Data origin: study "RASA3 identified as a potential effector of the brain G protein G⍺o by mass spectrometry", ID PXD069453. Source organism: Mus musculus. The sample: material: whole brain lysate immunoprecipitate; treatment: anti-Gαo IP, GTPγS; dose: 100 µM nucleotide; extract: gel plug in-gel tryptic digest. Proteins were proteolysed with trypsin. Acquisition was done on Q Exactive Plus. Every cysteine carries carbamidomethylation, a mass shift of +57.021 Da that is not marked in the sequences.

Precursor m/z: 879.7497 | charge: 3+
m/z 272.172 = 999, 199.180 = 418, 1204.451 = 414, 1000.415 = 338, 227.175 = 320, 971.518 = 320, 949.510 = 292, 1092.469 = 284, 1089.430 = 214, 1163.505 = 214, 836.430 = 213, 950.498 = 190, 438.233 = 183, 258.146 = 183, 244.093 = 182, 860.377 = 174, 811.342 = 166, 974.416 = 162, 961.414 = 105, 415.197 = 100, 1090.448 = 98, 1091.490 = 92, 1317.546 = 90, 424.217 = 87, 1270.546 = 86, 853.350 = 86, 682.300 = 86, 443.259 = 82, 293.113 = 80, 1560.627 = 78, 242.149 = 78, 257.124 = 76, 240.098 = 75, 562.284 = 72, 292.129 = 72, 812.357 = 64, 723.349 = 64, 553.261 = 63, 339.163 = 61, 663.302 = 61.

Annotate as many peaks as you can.
438.233 [y3] | 553.261 [y4] | 682.300 [y5] | 811.342 [y6] | 974.416 [y7] | 1089.430 [y8] | 1204.451 [y9] | 1317.546 [y10] | 1560.627 [y12] | 1091.490 [y17++] | 227.175 [b2] | 836.430 [b7] | 949.510 [b8] | 258.146 [y2-NH3] | 199.180 [a2] | 244.093 [int(EN)] | 292.129 [int(YQ)] | 293.113 [int(YE)]

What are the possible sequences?
LLTQHENIKNEIDN(deam)YEEDYQK, almost certain

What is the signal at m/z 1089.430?
You are looking at y8 at m/z 1089.430, which corresponds to the last 8 residues (NYEEDYQK), charge 1+.